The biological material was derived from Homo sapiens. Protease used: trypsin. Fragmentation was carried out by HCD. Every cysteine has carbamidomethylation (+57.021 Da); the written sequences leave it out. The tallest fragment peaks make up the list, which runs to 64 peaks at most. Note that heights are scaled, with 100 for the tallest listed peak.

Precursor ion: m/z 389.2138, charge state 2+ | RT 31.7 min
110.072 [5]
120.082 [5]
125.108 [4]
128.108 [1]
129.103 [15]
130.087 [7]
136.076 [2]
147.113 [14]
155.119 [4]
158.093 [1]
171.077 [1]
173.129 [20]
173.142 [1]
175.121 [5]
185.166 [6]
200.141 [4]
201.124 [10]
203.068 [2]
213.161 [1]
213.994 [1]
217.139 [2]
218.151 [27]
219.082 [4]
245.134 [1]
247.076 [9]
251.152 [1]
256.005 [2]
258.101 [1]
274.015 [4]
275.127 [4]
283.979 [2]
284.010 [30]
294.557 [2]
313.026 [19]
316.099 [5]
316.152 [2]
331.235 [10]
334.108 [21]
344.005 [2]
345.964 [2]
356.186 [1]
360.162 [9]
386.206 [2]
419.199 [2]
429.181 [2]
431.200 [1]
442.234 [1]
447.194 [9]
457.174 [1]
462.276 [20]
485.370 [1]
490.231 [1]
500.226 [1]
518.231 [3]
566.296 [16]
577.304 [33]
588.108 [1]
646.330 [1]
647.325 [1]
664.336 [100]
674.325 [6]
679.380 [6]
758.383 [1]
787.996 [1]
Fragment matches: [(147.11, "y1"), (218.15, "y2"), (331.24, "y3"), (462.28, "y4"), (577.30, "y5"), (664.34, "y6"), (201.12, "b2"), (316.15, "b3"), (447.19, "b4"), (129.10, "y1-H2O"), (130.09, "y1-NH3"), (200.14, "y2-H2O"), (646.33, "y6-H2O"), (429.18, "b4-H2O"), (173.13, "a2"), (419.20, "a4"), (203.07, "int SD"), (217.14, "int ML-CO"), (219.08, "int DM-CO"), (245.13, "int ML"), (247.08, "int DM"), (316.10, "int SDM-H2O"), (334.11, "int SDM"), (360.16, "int DML"), (431.20, "int DMLA")]
Leading candidate: LSDMLAK
Match confidence: 99%
Also possible: none
Formula: C33H60N8O11S
Precursor mass error: +3.6 ppm
Explained intensity: 69%
Bond coverage: 6 of 6
Protein match: Pleckstrin homology domain-containing family G member 5 (PLEKHG5, O94827)
Species: Homo sapiens
Residues the ladder does not order: none